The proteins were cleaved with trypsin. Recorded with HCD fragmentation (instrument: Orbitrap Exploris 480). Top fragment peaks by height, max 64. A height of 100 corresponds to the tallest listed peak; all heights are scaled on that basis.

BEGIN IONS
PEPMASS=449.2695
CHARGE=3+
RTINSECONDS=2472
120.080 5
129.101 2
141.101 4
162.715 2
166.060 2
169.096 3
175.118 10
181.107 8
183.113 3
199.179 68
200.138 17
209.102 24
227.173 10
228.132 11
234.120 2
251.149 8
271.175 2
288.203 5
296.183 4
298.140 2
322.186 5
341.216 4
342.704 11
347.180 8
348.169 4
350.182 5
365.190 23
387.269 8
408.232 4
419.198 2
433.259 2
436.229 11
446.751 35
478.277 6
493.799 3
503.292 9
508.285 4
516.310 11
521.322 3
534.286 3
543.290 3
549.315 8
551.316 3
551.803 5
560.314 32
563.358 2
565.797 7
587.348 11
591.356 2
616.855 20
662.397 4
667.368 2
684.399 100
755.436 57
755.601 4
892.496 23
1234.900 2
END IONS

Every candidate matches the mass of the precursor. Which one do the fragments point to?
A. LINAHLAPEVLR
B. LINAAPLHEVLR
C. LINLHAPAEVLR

(C)

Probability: 99%
Assigned peaks:
y6 684.399
a2 199.179
y7 755.436
y8^2 446.751
y10^2 560.314
internal-HA 209.102
y8 892.496
internal-NLH 365.190
y11^2 616.855
internal-IN-28 200.138
y6^2 342.704
y5 587.348
internal-NLHA 436.229
internal-IN 228.132
y4 516.310
b2 227.173
y1 175.118
y9^2 503.292
y3 387.269
internal-HA-28 181.107
internal-LH 251.149
internal-INLH 478.277
y10-17^2 551.803
y2 288.203
internal-LHA 322.186
b3 341.216
b5^2 296.183
internal-AP-28 141.101
b6 662.397
internal-AP 169.096
y6-17 667.368
b5 591.356
y2-17 271.175
internal-PAE 298.140